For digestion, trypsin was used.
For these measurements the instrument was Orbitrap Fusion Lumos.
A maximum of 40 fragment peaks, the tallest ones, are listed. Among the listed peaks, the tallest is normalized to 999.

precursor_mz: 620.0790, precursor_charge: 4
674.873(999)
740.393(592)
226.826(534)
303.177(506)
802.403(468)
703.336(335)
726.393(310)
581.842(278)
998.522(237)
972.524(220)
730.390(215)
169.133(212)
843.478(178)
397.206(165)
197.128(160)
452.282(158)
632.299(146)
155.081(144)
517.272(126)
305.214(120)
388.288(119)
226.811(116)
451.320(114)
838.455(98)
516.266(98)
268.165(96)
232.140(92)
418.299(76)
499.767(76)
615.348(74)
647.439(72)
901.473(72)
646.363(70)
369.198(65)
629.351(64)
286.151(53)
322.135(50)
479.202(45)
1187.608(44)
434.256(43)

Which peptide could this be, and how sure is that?
1. (tmtpro)-FYDK(tmtpro)EGMPVVADVDQR, probability 99%

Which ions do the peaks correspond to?
- 169.133: int(PV-CO)
- 197.128: int(PV)
- 286.151: y2-NH3
- 303.177: y2
- 305.214: tag ion
- 452.282: b1
- 499.767: y9^2+
- 517.272: y4
- 581.842: b4^2+
- 615.348: b2
- 632.299: y5
- 646.363: b5^2+
- 674.873: b6^2+
- 703.336: y6
- 740.393: b7^2+
- 802.403: y7
- 838.455: b9^2+
- 901.473: y8
- 998.522: y9

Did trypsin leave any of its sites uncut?
1 missed, following K4.

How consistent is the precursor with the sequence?
The computed m/z is 620.0802; the error is therefore -2.0 ppm.